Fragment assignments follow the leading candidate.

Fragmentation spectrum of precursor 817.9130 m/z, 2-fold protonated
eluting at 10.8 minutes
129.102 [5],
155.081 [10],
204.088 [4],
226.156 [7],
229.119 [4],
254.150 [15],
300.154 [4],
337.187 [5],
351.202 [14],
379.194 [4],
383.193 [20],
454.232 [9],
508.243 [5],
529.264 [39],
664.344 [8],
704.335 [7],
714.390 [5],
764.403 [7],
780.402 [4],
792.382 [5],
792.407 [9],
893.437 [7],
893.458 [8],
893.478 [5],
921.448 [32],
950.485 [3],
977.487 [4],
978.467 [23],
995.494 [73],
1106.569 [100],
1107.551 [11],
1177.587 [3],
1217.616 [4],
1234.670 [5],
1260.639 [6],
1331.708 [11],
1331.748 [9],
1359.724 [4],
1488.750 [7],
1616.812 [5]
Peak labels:
* 155.081 = internal PG
* 226.156 = internal KP
* 229.119 = internal VE
* 254.150 = internal PGV
* 351.202 = a4
* 379.194 = b4
* 383.193 = internal PGVE
* 454.232 = internal PGVEA
* 508.243 = b5
* 529.264 = y6
* 664.344 = b6
* 704.335 = b7-NH3
* 714.390 = y8
* 780.402 = b16^2
* 792.407 = b8
* 893.458 = a9
* 921.448 = b9
* 978.467 = b10
* 1106.569 = b11
* 1260.639 = b13
* 1331.708 = a14
* 1359.724 = b14
* 1488.750 = b15
Shortlist:
1. (pyro)-QPGLERGAEGKPGVEAG (99%)
PTMs: cyclisation to pyroglutamate on the N-terminus
Elemental formula: C69H111N21O25
Monoisotopic mass: 1633.8060 Da
Precursor mass error: +3.3 ppm
Bonds covered: 11 of 16
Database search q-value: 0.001
From protein: Next to BRCA1 gene 1 protein (NBR1, Q14596)
Residues: 757-773
Species: Homo sapiens

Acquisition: Derived from Homo sapiens. Sample conditions: run type: fraction series; strain: IHW09090; material: HLA-homozygous B lymphoblastoid cells; medium: RPMI with 15% fetal bovine serum and sodium pyruvate; extract: HLA-DQ-bound peptides (SPVL3 antibody affinity eluate); fraction: RP-HPLC fraction 17. Protease treatment was omitted before the peptides were measured. Instrument: TripleTOF 5600.